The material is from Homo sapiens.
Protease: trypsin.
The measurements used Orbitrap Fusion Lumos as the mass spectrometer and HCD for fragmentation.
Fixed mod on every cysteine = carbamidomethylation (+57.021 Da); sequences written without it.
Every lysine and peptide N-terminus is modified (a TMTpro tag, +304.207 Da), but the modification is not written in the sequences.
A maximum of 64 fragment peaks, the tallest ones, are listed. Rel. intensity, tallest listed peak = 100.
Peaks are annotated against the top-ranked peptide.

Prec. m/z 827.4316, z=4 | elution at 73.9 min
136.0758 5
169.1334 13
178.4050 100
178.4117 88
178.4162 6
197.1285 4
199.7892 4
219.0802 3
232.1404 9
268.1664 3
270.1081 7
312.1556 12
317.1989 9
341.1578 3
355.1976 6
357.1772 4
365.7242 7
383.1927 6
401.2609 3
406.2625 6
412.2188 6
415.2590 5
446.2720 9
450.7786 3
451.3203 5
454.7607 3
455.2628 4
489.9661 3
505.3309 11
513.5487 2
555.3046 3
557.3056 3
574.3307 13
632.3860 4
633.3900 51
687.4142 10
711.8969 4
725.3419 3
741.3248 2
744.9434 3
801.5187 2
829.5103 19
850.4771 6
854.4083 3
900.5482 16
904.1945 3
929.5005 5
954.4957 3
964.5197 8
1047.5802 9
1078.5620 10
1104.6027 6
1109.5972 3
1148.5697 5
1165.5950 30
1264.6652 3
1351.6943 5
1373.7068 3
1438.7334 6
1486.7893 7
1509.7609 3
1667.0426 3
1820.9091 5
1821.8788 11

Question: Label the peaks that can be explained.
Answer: 232.14 y2 +GR | 446.27 y4 +TL | 574.33 y5 +Q | 687.41 y6 +I | 850.48 y7 +Y | 964.52 y8 +N | 1078.56 y9 +N | 1165.60 y10 +S | 1264.67 y11 +V | 1351.69 y12 +S | 1438.73 y13 +S | 1509.76 y14 +A | 1820.91 y17 +PVD | 406.26 b1 +T | 505.33 b2 +V | 633.39 b3 +Q | 829.51 b5 +PV | 900.55 b6 +A | 1047.58 b7 +M[+15.9949] | 1104.60 b8 +G | 1373.71 b11 +PDG | 1486.79 b12 +L | 557.31 y5-NH3 | 1148.57 y10-NH3 | 801.52 a5 | 169.13 int(PV-CO) | 197.13 int(PV) | 219.08 int(AM[+15.9949]) | 268.17 int(PVA) | 270.11 int(GPD) | 312.16 int(PVD) | 383.19 int(PDGL) | 136.08 immonium Y

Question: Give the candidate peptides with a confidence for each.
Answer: TVQPVAM[+15.9949]GPDGLPVDASSVSNNYIQTLGR, near certain

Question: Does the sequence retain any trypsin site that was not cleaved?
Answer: No missed cleavages.

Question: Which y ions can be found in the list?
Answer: y2, y4, y5, y6, y7, y8, y9, y10, y11, y12, y13, y14 and y17.

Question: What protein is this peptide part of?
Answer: Catenin delta-1 (CTNND1, O60716), residues 152 to 180.